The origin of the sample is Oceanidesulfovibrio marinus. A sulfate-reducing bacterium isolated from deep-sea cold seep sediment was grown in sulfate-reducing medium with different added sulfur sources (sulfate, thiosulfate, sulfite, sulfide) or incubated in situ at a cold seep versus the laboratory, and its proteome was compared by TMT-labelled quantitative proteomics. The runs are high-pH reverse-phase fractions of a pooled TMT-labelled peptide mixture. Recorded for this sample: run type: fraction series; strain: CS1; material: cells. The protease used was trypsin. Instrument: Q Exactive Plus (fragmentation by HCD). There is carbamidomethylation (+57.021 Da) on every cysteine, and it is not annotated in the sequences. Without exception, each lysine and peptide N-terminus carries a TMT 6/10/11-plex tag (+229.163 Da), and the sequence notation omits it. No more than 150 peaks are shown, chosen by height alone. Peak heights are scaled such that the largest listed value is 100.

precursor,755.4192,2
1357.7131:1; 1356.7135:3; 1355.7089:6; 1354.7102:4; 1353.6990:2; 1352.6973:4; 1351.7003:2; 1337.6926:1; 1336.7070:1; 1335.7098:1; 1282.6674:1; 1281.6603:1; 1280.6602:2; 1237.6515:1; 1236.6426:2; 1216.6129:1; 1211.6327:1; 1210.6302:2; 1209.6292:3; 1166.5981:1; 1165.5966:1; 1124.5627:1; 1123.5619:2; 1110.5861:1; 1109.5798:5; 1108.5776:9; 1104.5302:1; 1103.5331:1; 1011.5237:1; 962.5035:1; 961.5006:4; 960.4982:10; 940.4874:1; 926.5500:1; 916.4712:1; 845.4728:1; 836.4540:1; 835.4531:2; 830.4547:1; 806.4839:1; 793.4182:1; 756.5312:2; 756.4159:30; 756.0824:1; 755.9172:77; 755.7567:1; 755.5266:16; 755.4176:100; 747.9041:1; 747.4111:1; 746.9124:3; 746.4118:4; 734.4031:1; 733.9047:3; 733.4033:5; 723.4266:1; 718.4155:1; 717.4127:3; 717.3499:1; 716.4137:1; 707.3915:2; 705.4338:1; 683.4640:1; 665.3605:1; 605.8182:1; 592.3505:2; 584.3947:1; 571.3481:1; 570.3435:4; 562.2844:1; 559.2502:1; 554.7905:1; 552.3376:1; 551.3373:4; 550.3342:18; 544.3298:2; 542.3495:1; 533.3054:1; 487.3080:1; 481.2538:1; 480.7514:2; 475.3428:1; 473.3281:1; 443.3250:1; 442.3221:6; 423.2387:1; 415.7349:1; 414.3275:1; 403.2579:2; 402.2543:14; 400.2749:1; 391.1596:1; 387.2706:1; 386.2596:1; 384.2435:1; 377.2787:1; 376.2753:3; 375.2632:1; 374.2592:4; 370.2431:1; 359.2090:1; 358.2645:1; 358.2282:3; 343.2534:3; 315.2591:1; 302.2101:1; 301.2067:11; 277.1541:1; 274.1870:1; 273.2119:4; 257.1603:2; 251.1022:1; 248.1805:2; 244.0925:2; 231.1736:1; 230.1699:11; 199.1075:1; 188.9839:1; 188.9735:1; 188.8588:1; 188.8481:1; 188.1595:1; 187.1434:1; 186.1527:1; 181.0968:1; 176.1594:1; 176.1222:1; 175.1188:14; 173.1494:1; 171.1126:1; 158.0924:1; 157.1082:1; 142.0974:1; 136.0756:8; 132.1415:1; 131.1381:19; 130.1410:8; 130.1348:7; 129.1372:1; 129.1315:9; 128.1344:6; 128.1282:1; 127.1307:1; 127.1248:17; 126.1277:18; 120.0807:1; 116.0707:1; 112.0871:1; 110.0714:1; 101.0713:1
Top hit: ATPAFQDYLVR - very strong, 99%
Modified residues: only the fixed ones
Mass error: +3.2 ppm
Bond coverage: 10 of 10
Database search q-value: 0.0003
Marked peaks:
101.0713  imm Q
112.0871  imm R-NH3
120.0807  imm F
126.1277  tag reporter
127.1248  tag reporter
127.1307  tag reporter
128.1282  tag reporter
128.1344  tag reporter
129.1315  tag reporter
129.1372  tag reporter
130.1348  tag reporter
130.1410  tag reporter
131.1381  tag reporter
132.1415  tag reporter 13C
136.0756  imm Y
157.1082  y1-H2O
158.0924  y1-NH3
171.1126  int TP-CO
175.1188  y1
176.1222  y1 13C
181.0968  int TP-H2O
199.1075  int TP
230.1699  intact tag
231.1736  intact tag 13C
244.0925  int QD
257.1603  y2-NH3
273.2119  a1
274.1870  y2
277.1541  int YL
301.2067  b1
302.2101  b1 13C
370.2431  y3-NH3
374.2592  a2
375.2632  a2 13C
384.2435  b2-H2O
387.2706  y3
391.1596  int FQD
402.2543  b2
403.2579  b2 13C
533.3054  y4-NH3
542.3495  a4
550.3342  y4
551.3373  y4 13C
552.3376  y4 13C2
554.7905  y9 2+
559.2502  int PAFQD
570.3435  b4
571.3481  b4 13C
665.3605  y5
717.4127  b5
718.4155  b5 13C
746.4118  precursor-H2O 2+
746.9124  precursor-H2O 2+ 13C
747.4111  precursor-H2O 2+ 13C2
755.4176  precursor 2+
755.9172  precursor 2+ 13C
756.4159  precursor 2+ 13C2
793.4182  y6
845.4728  b6
940.4874  y7
960.4982  b7
961.5006  b7 13C
962.5035  b7 13C2
1011.5237  y8
1108.5776  y9
1109.5798  y9 13C
1110.5861  y9 13C2
1123.5619  b8
1124.5627  b8 13C
1209.6292  y10
1210.6302  y10 13C
1211.6327  y10 13C2
1236.6426  b9
1237.6515  b9 13C
1335.7098  b10
1336.7070  b10 13C